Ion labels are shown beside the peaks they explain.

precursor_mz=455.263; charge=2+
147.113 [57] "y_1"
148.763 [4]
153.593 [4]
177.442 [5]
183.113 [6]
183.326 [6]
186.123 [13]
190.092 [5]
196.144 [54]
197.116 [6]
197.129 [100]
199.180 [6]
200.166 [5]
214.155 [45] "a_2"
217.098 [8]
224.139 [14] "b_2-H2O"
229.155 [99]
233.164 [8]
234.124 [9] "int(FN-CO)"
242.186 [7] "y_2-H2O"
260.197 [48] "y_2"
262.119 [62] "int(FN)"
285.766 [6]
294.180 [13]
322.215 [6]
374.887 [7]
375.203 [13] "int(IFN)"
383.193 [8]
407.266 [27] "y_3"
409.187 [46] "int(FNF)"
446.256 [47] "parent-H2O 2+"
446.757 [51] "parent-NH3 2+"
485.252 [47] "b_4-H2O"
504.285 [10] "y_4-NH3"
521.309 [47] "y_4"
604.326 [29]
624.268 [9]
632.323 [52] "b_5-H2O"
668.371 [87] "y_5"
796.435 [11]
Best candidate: QIFNFLK
Estimated confidence: 99%
Competing matches: n/a
Mods: none; Matched intensity: 62%; Bond coverage: 5 of 6; Observed mass: 908.511 Da; Residues the ladder does not order: Q1-I2

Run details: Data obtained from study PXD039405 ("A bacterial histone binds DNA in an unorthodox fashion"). Conditions of this sample: organism: Bdellovibrio bacteriovorus; material: cells; extract: whole cell extract; method: Q Exactive, HCD, 120 min gradient. Protease used: trypsin. Acquired with HCD fragmentation.